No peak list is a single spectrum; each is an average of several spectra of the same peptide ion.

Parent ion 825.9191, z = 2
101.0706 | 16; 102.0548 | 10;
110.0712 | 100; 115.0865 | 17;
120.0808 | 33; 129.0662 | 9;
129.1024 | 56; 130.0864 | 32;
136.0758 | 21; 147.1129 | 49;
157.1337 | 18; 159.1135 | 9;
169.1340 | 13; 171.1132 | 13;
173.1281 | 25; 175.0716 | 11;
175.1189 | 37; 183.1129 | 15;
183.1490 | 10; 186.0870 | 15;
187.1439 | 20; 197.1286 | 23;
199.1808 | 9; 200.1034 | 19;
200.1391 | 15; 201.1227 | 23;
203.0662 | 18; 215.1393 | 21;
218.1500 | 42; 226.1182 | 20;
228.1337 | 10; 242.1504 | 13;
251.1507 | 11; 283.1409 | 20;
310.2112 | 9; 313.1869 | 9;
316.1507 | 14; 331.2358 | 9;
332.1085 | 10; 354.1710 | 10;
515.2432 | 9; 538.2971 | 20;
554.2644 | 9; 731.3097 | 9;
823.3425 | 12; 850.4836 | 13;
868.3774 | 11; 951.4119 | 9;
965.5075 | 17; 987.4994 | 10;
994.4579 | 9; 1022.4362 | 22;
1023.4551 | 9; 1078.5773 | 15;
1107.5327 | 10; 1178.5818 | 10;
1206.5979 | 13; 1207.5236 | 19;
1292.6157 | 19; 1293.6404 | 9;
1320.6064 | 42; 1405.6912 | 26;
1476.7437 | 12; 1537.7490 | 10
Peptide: ISDEQLDQAIANIAK + a sodium ion in place of a proton (+21.982 Da) (site open)
Conf.: 99%
Next best: none in contention
Source protein: Chaperone SurA (surA, P0ABZ6); Residues: 91-105
Peaks accounted for: 101.07: imm Q, 102.05: imm E, 129.10: y1-H2O, 130.09: y1-NH3, 147.11: y1, 173.13: a2, 183.11: b2-H2O, 200.14: y2-H2O, 201.12: b2, 218.15: y2, 313.19: internal QAI, 316.15: b3, 331.24: y3, 332.11: internal SDE, 823.34: b7, 951.41: b8, 965.51: y9, 994.46: a9, 1022.44: b9, 1023.46: b9 M+1, 1078.58: y10, 1292.62: a12, 1293.64: a12 M+1, 1320.61: b12, 1537.75: y14

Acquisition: The sample is from Escherichia coli. Fragmentation type: HCD.